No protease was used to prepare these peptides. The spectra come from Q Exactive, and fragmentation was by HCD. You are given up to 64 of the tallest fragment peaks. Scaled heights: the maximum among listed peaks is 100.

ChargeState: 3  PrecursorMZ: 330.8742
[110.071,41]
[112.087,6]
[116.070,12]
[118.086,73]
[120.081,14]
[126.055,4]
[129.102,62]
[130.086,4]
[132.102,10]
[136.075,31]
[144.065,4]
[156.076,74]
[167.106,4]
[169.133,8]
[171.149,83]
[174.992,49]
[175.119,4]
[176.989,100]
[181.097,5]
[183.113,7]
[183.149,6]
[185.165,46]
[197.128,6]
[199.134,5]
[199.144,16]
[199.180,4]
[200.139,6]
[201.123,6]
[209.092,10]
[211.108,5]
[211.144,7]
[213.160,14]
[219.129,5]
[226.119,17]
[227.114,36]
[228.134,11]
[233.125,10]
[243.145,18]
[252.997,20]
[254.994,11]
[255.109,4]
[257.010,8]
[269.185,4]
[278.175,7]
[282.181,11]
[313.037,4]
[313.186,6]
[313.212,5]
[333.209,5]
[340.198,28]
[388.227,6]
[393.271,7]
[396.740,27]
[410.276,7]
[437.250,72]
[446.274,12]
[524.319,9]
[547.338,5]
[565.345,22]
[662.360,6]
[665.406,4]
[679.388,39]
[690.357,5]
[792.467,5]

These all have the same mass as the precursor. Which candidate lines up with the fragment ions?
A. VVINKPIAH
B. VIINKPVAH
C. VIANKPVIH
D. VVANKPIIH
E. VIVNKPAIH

Which one? A, VVINKPIAH.

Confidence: very strong
What each peak is: 110.071 is imm. H, 156.076 is y1, 171.149 is a2, 183.149 is PI-CO internal, 185.165 is VI-CO internal, 199.144 is b2, 200.139 is IN-CO internal, 211.144 is PI internal, 213.160 is VI internal, 219.129 is y4 2+, 227.114 is y2, 228.134 is IN internal, 243.145 is NK internal, 282.181 is PIA internal, 340.198 is y3, 388.227 is y7-NH3 2+, 396.740 is y7 2+, 410.276 is KPIA internal, 437.250 is y4, 446.274 is y8 2+, 565.345 is y5, 662.360 is y6-NH3, 679.388 is y6, 792.467 is y7